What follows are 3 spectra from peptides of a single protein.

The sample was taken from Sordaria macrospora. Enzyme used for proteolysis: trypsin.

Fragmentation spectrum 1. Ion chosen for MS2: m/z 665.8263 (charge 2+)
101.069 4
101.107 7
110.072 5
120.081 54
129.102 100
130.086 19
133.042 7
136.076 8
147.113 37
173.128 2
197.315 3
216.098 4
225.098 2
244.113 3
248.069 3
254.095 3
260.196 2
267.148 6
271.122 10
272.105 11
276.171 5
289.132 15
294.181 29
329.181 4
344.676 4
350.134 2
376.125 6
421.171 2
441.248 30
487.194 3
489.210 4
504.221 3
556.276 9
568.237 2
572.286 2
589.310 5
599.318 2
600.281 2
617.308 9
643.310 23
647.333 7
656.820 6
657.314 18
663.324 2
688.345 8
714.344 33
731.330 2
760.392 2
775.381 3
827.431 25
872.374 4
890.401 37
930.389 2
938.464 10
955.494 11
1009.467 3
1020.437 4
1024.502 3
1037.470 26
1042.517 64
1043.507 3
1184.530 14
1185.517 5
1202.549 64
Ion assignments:
y1: 147.113
y2: 294.181
y3: 441.248
y4: 556.276
y5: 643.310
y6: 714.344
y7: 827.431
y8: 955.494
y9: 1042.517
y10: 1202.549
b2: 289.132
b4: 504.221
b5: 617.308
b6: 688.345
b6++: 344.676
b7: 775.381
b8: 890.401
b9: 1037.470
b10: 1184.530
y1-H2O: 129.102
y1-NH3: 130.086
y2-H2O: 276.171
y8-NH3: 938.464
y9-H2O: 1024.502
y10-NH3: 1185.517
b2-H2O: 271.122
b2-NH3: 272.105
b4-NH3: 487.194
b5-NH3: 600.281
b9-NH3: 1020.437
a1: 101.107
a5: 589.310
p-H2O++: 656.820
p-NH3++: 657.314
internal SQ: 216.098
internal C(cam)S: 248.069
internal SQL: 329.181
internal SDF: 350.134
internal C(cam)SQ: 376.125
internal ASDF: 421.171
internal C(cam)SQL: 489.210
imm F: 120.081
imm C(cam): 133.042
Assignment: KC(cam)SQLASDFFK (high)

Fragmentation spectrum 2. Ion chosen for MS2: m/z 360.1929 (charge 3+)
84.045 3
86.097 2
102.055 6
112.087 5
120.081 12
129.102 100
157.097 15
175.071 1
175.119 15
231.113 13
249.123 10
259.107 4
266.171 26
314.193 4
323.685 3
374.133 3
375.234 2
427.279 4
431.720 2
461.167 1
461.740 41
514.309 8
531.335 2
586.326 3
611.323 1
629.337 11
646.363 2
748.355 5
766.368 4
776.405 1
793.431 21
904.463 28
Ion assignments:
y1: 175.119
y4: 531.335
y4++: 266.171
y5: 646.363
y5++: 323.685
y6: 793.431
y7++: 461.740
b2: 157.097
b7: 748.355
y2-NH3: 314.193
y3-NH3: 427.279
y4-NH3: 514.309
y5-NH3: 629.337
y6-NH3: 776.405
a2: 129.102
imm E-H2O: 84.045
imm L/I: 86.097
imm E: 102.055
imm R-NH3: 112.087
imm F: 120.081
Assignment: GVEFDSLRR (high)

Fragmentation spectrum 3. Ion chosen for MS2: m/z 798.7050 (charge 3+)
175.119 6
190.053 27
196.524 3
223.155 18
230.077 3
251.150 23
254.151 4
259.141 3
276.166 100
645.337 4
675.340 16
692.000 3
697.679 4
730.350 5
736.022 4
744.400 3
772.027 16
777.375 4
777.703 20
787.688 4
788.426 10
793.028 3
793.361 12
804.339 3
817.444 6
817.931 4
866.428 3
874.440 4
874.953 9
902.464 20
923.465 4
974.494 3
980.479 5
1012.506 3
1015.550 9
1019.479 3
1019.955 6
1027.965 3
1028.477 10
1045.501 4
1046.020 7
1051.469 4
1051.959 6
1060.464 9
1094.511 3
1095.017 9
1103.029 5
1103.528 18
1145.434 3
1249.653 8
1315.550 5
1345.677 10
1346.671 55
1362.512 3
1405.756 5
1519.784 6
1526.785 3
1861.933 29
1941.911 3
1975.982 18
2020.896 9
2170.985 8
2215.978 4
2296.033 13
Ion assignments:
y1: 175.119
y2: 276.166
y6: 675.340
y7: 788.426
y8: 902.464
y9: 1015.550
y11: 1249.653
y12: 1405.756
y13: 1519.784
y15++: 874.440
y16: 1861.933
y17: 1975.982
y18++: 1045.501
y19++: 1103.029
b1: 190.053
b9: 1145.434
y2-NH3: 259.141
y19-NH3++: 1094.511
b11-CH4SO: 1315.550
b11-NH3: 1362.512
b18-NH3++: 1051.469
p-NH3+++: 793.028
internal HL-CO: 223.155
internal DN: 230.077
internal HL: 251.150
Assignment: (ac)-M(ox)DNNNNNNRPHLNLGINDTR (high)

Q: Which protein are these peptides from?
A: non-specific serine/threonine protein kinase (SMACR_00830, A0A8S8ZYZ7).

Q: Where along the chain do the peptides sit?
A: MDNNNNNNRPHLNLGINDTR (1-20), KCSQLASDFFK (155-165), GVEFDSLRR (527-535).

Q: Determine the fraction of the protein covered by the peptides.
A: A total of 40 of 605 residues (7%).